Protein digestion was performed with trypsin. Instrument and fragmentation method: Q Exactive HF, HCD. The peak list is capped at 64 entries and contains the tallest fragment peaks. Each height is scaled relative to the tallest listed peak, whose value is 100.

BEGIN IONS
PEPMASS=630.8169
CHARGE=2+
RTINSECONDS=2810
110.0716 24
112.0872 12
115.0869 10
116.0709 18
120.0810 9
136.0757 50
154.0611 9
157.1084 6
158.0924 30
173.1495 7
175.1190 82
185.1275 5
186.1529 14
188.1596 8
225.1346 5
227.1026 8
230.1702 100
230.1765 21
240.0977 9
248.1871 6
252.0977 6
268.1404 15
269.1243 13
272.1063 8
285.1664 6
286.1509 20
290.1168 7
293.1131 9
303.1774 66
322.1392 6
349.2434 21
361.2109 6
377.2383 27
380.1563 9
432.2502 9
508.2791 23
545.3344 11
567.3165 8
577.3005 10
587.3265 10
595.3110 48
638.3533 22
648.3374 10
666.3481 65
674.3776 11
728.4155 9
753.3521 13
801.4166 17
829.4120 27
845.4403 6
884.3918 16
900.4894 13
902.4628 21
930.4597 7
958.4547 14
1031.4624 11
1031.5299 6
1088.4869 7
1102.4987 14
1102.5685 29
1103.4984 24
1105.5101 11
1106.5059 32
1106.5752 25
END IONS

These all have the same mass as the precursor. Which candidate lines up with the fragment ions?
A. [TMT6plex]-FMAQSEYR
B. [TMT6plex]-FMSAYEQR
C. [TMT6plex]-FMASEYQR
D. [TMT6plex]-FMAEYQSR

[TMT6plex]-FMSAYEQR, listed as B. Matches among the b and y ions: 5 for A, 10 for B, 8 for C and 5 for D.

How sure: 99%
Peak identities: Imm-R-NH3 = 112.0872; Imm-F = 120.0810; Imm-Y = 136.0757; y1-H2O = 157.1084; y1-NH3 = 158.0924; y1 = 175.1190; whole tag = 230.1702; internal MSA-H2O = 272.1063; y2-H2O = 285.1664; y2-NH3 = 286.1509; internal MSA = 290.1168; internal YE = 293.1131; y2 = 303.1774; internal SAY = 322.1392; a1 = 349.2434; b1 = 377.2383; b2 = 508.2791; a3 = 567.3165; b3-H2O = 577.3005; b3 = 595.3110; a4 = 638.3533; b4-H2O = 648.3374; b4 = 666.3481; y6 = 753.3521; a5 = 801.4166; b5 = 829.4120; y7 = 884.3918; a6 = 930.4597; b6 = 958.4547
Apparently also in the isolation window: [TMT6plex]-MALENGGLAR/2 at m/z 630.85, with b2 = 432.2502; b3 = 545.3344; y6 = 587.3265; b4 = 674.3776; b6 = 845.4403; y9 = 900.4894; b7 = 902.4628